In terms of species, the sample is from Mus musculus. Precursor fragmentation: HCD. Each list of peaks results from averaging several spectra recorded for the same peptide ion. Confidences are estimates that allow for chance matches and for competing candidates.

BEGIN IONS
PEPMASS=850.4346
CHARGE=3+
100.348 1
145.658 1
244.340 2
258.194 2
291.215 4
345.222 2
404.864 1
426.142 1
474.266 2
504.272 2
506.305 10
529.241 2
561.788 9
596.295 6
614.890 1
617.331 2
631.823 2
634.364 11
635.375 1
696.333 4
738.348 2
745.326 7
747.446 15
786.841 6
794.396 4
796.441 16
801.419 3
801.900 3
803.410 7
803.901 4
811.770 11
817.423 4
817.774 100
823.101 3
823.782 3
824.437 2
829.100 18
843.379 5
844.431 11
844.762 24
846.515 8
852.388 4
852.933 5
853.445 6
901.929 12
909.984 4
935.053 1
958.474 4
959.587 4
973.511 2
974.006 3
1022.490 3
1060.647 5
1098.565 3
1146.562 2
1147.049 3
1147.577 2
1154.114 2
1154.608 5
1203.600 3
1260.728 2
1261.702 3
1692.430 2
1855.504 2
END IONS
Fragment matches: {"291.215": "y(1)+ +K[iTRAQ4plex]", "506.305": "y(3)+ +SQ", "634.364": "y(4)+ +Q", "747.446": "y(5)+ +L", "846.515": "y(6)+ +V", "959.587": "y(7)+ +L", "1060.647": "y(8)+ +T", "1260.728": "y(10)+ +AE", "1146.562": "y(18)++", "258.194": "b(1)+ +[iTRAQ4plex]-I", "345.222": "b(2)+ +S", "474.266": "b(3)+ +E", "504.272": "b(7)++", "561.788": "b(8)++ +D", "745.326": "b(11)++ +S[Phospho]AE", "852.388": "b(13)++ +TL", "901.929": "b(14)++ +V", "958.474": "b(15)++ +L", "1022.490": "b(16)++ +Q", "617.331": "y(4)-NH3+", "596.295": "b(9)-H3PO4++", "631.823": "b(10)-H3PO4++", "696.333": "b(11)-H3PO4++", "786.841": "b(12)-H2O++", "803.410": "b(13)-H3PO4++", "843.379": "b(13)-H2O++", "852.933": "b(14)-H3PO4++", "973.511": "b(16)-H3PO4++", "817.774": "prec-H3PO4+++", "829.100": "prec-CH4SO+++", "844.431": "prec-H2O+++", "844.762": "prec-NH3+++", "635.375": "y(4)+ isotope", "803.901": "b(13)-H3PO4++ isotope", "853.445": "b(14)-H3PO4++ isotope", "974.006": "b(16)-H3PO4++ isotope", "1147.049": "y(18)++ isotope"}
Best match: [iTRAQ4plex]-ISEM[Oxidation]GGK[iTRAQ4plex]DS[Phospho]AETLVLQSQK[iTRAQ4plex]
Assignment confidence: 99%
Also possible: none
Mods: an iTRAQ 4-plex tag on the N-terminus, oxidation on M4, an iTRAQ 4-plex tag on K7, phosphorylation on S9 and an iTRAQ 4-plex tag on K19 | Formula: C96[13C]9H182N26[15N]3O39PS | Matched intensity: 78% | Bonds covered: 13 of 18 | Residues the ladder does not order: M4-K7, A10-E11, S17-Q18